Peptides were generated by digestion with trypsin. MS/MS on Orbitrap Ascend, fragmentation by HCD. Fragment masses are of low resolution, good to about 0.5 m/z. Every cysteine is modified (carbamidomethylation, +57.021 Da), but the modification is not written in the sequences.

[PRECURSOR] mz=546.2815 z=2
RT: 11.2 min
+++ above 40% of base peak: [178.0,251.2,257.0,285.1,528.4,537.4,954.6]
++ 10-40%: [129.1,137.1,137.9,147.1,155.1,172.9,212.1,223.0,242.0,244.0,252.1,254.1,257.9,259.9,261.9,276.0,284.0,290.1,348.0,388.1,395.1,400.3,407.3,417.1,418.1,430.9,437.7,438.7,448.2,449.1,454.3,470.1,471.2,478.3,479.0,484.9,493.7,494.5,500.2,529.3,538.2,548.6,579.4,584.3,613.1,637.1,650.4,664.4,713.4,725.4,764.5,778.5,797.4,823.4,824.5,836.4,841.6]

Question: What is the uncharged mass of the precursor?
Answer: Neutral mass: 1090.548 Da; formula: (m/z − 1.00728) × 2.

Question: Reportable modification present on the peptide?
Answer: Yes, this peptide carries a heavy SILAC label on K9.

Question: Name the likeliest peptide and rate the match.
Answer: HLQEAEQTK(+8.01)
Match confidence: 99%
Close rivals: -

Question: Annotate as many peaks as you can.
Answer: 155.1 = y1; 257.0 = y4(2+); 584.3 = y5; 713.4 = y6; 841.6 = y7; 954.6 = y8; 251.2 = b2; 579.4 = b5; 836.4 = b7; 137.1 = y1-H2O; 823.4 = y7-H2O; 824.5 = y7-NH3; 223.0 = a2; 537.4 = prec-H2O(2+)